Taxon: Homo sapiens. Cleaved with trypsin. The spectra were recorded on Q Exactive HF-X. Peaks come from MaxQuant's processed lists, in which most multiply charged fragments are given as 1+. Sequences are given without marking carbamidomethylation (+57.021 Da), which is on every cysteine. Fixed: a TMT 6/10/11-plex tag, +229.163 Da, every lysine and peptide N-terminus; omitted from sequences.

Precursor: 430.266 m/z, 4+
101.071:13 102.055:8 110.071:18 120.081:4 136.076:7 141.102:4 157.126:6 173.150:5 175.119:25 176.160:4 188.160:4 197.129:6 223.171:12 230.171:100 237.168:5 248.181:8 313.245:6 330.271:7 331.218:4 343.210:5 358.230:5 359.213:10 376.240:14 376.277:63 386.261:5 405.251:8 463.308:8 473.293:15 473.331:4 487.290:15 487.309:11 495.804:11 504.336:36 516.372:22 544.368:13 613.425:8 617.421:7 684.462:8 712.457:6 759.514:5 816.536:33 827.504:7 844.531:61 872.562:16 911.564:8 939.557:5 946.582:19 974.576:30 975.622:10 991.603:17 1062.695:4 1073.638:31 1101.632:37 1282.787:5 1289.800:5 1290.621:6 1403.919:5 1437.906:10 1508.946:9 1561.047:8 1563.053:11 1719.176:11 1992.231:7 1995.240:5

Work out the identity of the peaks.
intact tag (230.17), y1 (376.28), b3 (844.53), b5 (1101.63), y2 (504.34), a3 (816.54), a5 (1073.64), b4^2 (487.29), immonium Q (101.07), y2-NH3 (487.31), b1 (359.21), immonium E (102.06), b3-NH3 (827.50), y3 (617.42), a1 (331.22)

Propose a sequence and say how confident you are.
{"EQKEQLQK": "confident, 99%"}

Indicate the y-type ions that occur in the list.
y1, y2 and y3.

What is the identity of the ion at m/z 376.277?
The annotation at m/z 376.277 is y1, which stands for the last residue (K), charge 1+.

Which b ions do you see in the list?
b1, b3, b4 and b5.

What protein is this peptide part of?
YLP motif-containing protein 1 (YLPM1, P49750), residues 1468 to 1475.